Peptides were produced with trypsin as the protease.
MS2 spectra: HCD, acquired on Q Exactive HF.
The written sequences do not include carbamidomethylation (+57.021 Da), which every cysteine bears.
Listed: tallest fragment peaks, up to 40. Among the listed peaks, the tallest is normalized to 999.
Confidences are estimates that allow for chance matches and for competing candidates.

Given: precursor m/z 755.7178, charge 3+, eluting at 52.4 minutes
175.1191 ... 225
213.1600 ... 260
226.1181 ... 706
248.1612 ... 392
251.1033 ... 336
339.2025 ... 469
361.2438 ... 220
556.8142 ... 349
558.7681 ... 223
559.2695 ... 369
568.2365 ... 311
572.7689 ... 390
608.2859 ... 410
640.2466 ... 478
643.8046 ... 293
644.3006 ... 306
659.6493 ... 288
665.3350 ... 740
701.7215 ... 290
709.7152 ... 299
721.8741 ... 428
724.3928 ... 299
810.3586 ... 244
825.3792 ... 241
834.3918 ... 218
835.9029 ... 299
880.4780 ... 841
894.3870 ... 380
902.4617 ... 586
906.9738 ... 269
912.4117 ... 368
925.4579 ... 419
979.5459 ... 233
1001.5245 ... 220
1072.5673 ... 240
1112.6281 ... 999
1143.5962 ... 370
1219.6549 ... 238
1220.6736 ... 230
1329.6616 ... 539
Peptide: no confident match
Measured neutral mass: 2264.132 Da